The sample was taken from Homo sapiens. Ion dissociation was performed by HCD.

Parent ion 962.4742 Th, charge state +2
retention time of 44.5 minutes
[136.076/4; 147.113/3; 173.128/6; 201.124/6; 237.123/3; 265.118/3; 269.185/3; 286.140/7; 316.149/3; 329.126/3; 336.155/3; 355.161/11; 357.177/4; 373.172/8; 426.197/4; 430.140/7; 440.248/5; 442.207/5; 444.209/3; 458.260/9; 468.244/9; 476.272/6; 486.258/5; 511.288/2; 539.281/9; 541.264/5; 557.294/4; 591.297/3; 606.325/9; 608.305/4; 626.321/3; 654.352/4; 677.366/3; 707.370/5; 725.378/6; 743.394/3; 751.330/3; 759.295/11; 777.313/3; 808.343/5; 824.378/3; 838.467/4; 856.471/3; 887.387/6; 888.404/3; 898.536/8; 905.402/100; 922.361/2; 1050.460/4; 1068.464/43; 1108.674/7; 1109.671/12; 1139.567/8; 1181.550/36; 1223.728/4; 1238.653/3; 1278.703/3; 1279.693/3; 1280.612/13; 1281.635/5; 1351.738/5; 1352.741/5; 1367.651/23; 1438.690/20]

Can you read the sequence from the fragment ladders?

The 2+ precursor at m/z 962.4742 corresponds to a neutral mass of 1922.934 Da.

We read the y series from the C-terminus, starting from water plus a proton (19.018):
y1 147.113: +128.095 = K
y(n) 476.272: +329.159 = a gap that this step does not resolve
y(n) 591.297: +115.025 = D
y(n) 751.330: +160.033 = C(+57.02)
y(n) 808.343: +57.013 = G
y(n) 905.402: +97.059 = P
y(n) 1068.464: +163.062 = Y
y(n) 1181.550: +113.086 = L/I
y(n) 1280.612: +99.062 = V
y(n) 1367.651: +87.039 = S
y(n) 1438.690: +71.039 = A
The last y ion falls 485.25 short of MH+, which corresponds to a gap that this step does not resolve

b series, reading in from the N-terminus, initial value a proton (1.007):
b2 201.124: +200.117 = a gap that may be L/I + S, or T + V (this step gives no order)
b3 316.149: +115.025 = D
b4 373.172: +57.023 = G
b5 486.258: +113.086 = L/I
b6 557.294: +71.036 = A
b8 743.394: +186.100 = a gap that may be S + V (this step gives no order)
b9 856.471: +113.077 = L/I

Combined: [gap 200.117]DGLASVLYPGC[+57.0215]D[gap 329.159]K. These steps give only the mass of each gap. Any L could be I.

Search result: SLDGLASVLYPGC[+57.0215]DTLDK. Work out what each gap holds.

The gap of 200.117 is SL, calculated 200.116.
The gap of 329.159 is TLD, calculated 329.159.
The peptide's calculated mass is 1922.930 Da.

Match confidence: 0.99
Peak assignments: {"y8": 905.402, "y9": 1068.464, "y10": 1181.550, "y12": 1367.651, "y13": 1438.690, "y11": 1280.612, "b4-H2O": 355.161, "b5-H2O": 468.244, "b6-H2O": 539.281, "y4-H2O": 458.260, "b4": 373.172, "internal PGC[+57.0215]D": 430.140, "internal LDG": 286.140, "y8-H2O": 887.387, "b2": 201.124, "a2": 173.128, "y4": 476.272, "b8-H2O": 725.378, "y7": 808.343, "b5": 486.258, "Y immonium": 136.076, "internal DGLA": 357.177, "y9-H2O": 1050.460, "b6": 557.294, "b9-H2O": 838.467, "b8": 743.394, "y5": 591.297, "b7-H2O": 626.321, "y6": 751.330, "b3": 316.149, "y1": 147.113, "b9": 856.471}